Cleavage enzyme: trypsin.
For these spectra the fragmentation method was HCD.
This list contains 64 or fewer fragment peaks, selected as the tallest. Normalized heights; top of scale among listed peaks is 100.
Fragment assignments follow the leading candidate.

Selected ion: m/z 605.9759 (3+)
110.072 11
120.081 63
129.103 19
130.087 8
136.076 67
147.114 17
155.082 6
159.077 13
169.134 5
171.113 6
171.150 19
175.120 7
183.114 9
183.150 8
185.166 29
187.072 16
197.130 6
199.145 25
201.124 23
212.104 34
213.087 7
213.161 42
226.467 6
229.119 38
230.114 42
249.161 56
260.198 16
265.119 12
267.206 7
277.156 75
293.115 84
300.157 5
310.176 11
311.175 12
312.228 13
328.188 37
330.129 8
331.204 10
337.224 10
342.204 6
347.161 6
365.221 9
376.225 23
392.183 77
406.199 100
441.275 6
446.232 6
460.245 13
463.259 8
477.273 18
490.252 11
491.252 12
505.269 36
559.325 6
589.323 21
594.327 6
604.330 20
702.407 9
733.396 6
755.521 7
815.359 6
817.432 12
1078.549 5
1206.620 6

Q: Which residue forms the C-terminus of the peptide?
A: Lysine [K].

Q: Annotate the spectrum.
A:
- 147.114: y1
- 260.198: y2
- 490.252: y4
- 589.323: y5
- 702.407: y6
- 817.432: y7
- 1078.549: y10
- 187.072: b2
- 300.157: b3
- 129.103: y1-H2O
- 130.087: y1-NH3
- 159.077: a2
- 120.081: imm. F

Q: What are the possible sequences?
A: DAIPNVGAGGFDIVDDIK
Est. probability: 0.99